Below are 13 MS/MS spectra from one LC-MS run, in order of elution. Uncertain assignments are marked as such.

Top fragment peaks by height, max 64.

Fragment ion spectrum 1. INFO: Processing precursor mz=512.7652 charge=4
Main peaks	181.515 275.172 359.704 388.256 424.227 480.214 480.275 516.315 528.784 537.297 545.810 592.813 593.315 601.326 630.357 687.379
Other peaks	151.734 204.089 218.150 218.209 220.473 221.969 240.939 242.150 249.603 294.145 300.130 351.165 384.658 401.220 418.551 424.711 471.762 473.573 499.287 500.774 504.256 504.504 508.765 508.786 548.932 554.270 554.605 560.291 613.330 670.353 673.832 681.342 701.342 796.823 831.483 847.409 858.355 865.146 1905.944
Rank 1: AAGAAGPRGPLPGPEDPGHPAR
Probability: 75%
What each peak is: 537.30 (y5), 528.78 (b13-NH3++), 593.32 (y18+++), 480.28 (y4), 670.35 (y13++), 508.79 (b12++)

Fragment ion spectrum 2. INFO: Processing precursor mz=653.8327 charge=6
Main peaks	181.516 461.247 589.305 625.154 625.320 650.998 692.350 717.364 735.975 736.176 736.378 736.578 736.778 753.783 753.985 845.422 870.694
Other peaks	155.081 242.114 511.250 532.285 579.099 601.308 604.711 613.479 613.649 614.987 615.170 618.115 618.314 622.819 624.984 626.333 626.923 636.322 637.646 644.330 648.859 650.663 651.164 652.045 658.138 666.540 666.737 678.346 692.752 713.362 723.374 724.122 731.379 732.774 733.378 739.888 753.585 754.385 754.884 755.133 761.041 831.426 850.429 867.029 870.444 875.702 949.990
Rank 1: no peptide assigned

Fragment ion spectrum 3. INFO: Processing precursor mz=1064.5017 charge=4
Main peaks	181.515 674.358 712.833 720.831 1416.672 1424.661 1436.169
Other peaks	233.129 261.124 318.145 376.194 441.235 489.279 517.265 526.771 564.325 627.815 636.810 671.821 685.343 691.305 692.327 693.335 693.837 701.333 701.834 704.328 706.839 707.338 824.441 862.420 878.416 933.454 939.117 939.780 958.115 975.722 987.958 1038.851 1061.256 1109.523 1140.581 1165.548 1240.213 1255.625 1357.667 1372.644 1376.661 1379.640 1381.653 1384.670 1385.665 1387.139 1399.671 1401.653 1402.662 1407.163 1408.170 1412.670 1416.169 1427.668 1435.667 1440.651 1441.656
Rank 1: RAPAPAPYGTSANMPPPQQHPYQAAGSAPYGSSAGM[+15.9949]GQIGGSR
Probability: 90%
What each peak is: 1436.17 (y29++ isotope), 674.36 (y7), 720.83 (y15++), 693.84 (b14++ isotope), 693.34 (b14++), 376.19 (y4), 1385.67 (b14), 564.33 (b6), 1408.17 (b28++), 1441.66 (y15 isotope), 1440.65 (y15), 627.82 (b13++), 878.42 (y9), 1435.67 (y29++), 318.15 (int. PYG), 489.28 (y5), 1140.58 (b12), 1357.67 (a14), 1372.64 (b27++), 824.44 (b8), 1387.14 (y28++), 1376.66 (y15-CH4SO), 441.24 (b9++), 1399.67 (b28-NH3++), 939.12 (b28+++), 685.34 (int. PPPQQH)

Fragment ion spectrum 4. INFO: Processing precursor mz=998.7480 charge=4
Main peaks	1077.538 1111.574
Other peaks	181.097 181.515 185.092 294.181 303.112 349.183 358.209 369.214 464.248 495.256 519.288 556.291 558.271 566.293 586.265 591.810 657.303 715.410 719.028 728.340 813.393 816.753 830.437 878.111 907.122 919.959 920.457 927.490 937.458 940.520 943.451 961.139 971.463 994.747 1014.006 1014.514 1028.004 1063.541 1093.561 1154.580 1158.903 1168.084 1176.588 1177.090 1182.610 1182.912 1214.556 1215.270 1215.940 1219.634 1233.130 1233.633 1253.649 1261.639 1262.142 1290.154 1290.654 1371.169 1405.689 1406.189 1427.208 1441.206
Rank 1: AQWRPSGTASGDSRPATGTGLVPTLGGC[+57.0215]AAPSPDPVAVSSR
Probability: 90%
What each peak is: 1111.57 (y11), 1077.54 (b22++), 556.29 (y11++), 1441.21 (b30++), 715.41 (y7), 1028.00 (b21++), 927.49 (y9), 349.18 (y3), 1233.63 (b25++ isotope), 1406.19 (b29++ isotope), 1182.61 (y12), 1262.14 (b26++ isotope), 1214.56 (b12), 961.14 (b30+++), 1177.09 (b24++ isotope), 591.81 (y12++), 464.25 (y9++), 1290.65 (b27++ isotope), 1014.51 (y10), 920.46 (y19++ isotope), 1168.08 (b24-NH3++), 1233.13 (b25++), 1176.59 (b24++), 519.29 (y5), 1261.64 (b26++), 1405.69 (b29++), 1290.15 (b27++), 937.46 (b29+++), 185.09 (int. PS), 1253.65 (y13), 971.46 (b20++), 919.96 (y19++), 1093.56 (y11-H2O), 1215.27 (b38+++), 586.27 (int. PTLGGC[+57.0215]), 369.21 (int. PTLG), 358.21 (y7++), 303.11 (int. C[+57.0215]AA), 830.44 (y8), 813.39 (b16++)

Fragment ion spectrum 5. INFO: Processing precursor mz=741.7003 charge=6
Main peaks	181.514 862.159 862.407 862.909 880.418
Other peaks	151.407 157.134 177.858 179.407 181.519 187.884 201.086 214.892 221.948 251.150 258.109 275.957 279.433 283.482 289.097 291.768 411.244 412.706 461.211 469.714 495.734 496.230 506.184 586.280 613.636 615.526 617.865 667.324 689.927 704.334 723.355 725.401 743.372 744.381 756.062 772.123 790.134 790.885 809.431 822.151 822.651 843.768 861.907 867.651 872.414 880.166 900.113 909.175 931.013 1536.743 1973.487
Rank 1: no reliable match

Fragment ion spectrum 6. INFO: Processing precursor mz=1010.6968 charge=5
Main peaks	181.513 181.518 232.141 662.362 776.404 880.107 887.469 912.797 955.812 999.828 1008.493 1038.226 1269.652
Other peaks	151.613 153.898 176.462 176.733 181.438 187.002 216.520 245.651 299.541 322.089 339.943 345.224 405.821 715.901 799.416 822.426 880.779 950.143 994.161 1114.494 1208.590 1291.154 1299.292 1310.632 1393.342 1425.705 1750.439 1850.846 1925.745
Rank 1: not identified

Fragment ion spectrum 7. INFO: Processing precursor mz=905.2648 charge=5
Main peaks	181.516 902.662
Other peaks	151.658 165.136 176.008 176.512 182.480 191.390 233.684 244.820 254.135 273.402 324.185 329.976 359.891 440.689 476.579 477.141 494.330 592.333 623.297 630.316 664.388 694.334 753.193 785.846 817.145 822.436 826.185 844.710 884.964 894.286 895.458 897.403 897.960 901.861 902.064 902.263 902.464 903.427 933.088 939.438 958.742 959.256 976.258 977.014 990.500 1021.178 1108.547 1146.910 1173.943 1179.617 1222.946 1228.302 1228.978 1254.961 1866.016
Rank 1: QGRPKPPPTQLFDVMPIRGVLRPGEAETMTFSFFAYPGMR
Probability: 60%
What each peak is: 901.86 (prec-NH3^5), 902.26 (prec-NH3^5 2nd isotope), 694.33 (y6), 902.46 (prec-NH3^5 3rd isotope), 902.06 (prec-NH3^5 isotope), 623.30 (y5), 895.46 (b16++), 664.39 (b6), 324.19 (b6-NH3++), 592.33 (b11-NH3++)

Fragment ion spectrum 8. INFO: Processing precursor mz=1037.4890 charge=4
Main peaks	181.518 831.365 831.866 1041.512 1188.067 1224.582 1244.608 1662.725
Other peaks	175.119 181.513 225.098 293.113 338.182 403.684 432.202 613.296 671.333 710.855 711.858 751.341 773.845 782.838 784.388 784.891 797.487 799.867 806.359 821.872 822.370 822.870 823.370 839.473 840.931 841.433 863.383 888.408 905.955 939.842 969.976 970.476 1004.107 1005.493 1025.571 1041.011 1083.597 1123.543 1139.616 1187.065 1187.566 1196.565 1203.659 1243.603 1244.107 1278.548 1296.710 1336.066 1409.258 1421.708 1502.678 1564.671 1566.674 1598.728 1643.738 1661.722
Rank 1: unassigned

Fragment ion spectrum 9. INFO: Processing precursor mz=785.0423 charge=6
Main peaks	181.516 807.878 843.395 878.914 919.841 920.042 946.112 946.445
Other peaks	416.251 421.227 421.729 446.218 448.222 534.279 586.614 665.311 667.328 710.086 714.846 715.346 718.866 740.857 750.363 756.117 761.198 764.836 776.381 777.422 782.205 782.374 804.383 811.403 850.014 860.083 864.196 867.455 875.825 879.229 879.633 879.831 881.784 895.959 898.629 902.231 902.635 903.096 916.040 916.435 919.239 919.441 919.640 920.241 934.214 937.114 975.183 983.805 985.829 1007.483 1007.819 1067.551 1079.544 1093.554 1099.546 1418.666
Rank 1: unknown

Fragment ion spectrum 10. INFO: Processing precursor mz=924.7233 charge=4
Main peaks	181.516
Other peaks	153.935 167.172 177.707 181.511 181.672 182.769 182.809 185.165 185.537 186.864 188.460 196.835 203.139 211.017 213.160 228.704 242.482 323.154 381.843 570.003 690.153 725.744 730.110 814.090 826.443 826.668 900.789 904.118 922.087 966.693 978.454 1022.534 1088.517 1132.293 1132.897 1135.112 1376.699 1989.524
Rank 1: VLEGMDVVSALENTTVDRGARPTQPVVIDNC[+57.0215]GVLA
Probability: 60%
What each peak is: 203.14 (y2), 185.17 (a2), 213.16 (b2)

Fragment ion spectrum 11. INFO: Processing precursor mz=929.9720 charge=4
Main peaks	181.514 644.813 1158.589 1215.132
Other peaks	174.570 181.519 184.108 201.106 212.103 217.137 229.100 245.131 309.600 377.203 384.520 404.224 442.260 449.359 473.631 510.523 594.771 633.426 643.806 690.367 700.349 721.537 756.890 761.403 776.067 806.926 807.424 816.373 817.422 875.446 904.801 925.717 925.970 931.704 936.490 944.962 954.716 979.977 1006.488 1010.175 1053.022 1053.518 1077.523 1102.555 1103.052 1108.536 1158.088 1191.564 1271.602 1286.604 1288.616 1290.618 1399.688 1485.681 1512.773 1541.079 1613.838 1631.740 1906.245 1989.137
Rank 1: no confident match

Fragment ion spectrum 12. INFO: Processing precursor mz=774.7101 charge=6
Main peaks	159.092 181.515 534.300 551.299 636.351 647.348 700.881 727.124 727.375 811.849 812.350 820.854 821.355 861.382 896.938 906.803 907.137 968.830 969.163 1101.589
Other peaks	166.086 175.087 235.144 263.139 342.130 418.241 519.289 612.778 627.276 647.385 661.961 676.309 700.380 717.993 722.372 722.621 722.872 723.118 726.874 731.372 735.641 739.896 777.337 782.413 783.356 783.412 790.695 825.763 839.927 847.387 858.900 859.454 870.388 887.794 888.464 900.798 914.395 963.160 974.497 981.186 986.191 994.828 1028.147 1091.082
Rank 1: no peptide assigned

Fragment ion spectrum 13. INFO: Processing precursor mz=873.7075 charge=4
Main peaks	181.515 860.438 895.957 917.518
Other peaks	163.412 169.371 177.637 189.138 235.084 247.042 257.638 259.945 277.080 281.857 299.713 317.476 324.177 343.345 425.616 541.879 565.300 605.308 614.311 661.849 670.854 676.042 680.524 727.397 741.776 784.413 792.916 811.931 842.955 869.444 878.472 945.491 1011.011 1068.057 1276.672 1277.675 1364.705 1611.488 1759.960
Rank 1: TAFLHMPSLQTLLMVAGGELSFTEPGLAAVFSR
Probability: 60%
What each peak is: 860.44 (y17-H2O++), 917.52 (y9), 895.96 (y18-H2O++), 670.85 (b12++), 727.40 (b13++), 605.31 (b11-H2O++), 661.85 (b12-H2O++), 792.92 (b14++), 945.49 (y19-H2O++), 1011.01 (y20-H2O++), 614.31 (b11++), 1276.67 (y12-H2O), 869.44 (y17++), 565.30 (y11-H2O++)

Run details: The sample derives from Chlamydomonas reinhardtii. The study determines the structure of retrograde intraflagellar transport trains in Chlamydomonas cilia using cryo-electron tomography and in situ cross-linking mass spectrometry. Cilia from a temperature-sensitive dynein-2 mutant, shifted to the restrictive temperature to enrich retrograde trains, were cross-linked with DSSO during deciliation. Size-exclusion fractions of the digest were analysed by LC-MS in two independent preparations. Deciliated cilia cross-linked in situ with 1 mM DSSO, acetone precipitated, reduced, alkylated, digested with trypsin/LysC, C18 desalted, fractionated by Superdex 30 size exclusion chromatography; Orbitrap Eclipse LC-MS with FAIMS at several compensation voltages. Experimental condition: strain: CC-4422 (dhc1b-3, mt+); genotype: dhc1b-3 temperature-sensitive dynein-2 heavy chain mutant; material: cilia; treatment: 34 °C for 10 hours, in situ DSSO cross-linking; medium: Tris-acetate-phosphate (TAP); extract: DSSO cross-linked peptides, size exclusion chromatography fraction; fraction: SEC B2. The digesting enzyme was trypsin. The peptides were measured on Orbitrap Eclipse.